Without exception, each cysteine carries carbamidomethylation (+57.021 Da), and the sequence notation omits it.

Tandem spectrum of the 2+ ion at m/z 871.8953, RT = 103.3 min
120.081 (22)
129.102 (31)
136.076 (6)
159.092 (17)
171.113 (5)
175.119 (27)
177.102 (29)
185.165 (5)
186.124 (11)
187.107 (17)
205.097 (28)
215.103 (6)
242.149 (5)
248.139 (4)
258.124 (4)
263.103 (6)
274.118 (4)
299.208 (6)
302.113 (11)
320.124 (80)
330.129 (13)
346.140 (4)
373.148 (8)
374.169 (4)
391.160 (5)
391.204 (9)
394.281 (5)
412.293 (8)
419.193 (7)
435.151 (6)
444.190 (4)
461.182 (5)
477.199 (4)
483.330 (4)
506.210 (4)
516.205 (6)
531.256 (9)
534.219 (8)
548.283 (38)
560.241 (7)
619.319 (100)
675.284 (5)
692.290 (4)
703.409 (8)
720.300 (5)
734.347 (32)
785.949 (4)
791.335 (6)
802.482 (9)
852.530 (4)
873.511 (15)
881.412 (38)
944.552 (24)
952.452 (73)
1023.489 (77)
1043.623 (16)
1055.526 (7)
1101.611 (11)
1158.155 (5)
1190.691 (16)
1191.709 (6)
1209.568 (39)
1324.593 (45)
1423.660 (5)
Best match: GFDVDWAAFDAPFER
Chance of being right: 0.99
Mods: none
Mass error: +1.4 ppm
Explained intensity: 74%
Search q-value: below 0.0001
Protein match: Polyketide synthase (MXAN_4297, Q1D4F1)
Species: Myxococcus xanthus
Order not fixed by the main ion series: G1-F2, P12-E14
Ions assigned: 120.081 imm(F), 159.092 imm(W), 175.119 y(1)+, 177.102 a(2)+, 187.107 int. DV-CO, 205.097 b(2)+, 215.103 int. DV, 258.124 int. WA, 263.103 int. FD, 302.113 b(3)-H2O+, 320.124 b(3)+, 330.129 int. DVD, 373.148 int. DWA, 374.169 int. PFE, 419.193 b(4)+, 444.190 int. DWAA, 477.199 int. FDVD, 516.205 b(5)-H2O+, 531.256 y(4)-NH3+, 534.219 b(5)+, 548.283 y(4)+, 619.319 y(5)+, 720.300 b(6)+, 734.347 y(6)+, 791.335 b(7)+, 881.412 y(7)+, 952.452 y(8)+, 1023.489 y(9)+, 1209.568 y(10)+, 1324.593 y(11)+, 1423.660 y(12)+

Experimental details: Species: Myxococcus xanthus DK 1622. Experimental condition: strain: DK1622 derivative. Protein cleavage by trypsin. These spectra were measured on Q Exactive.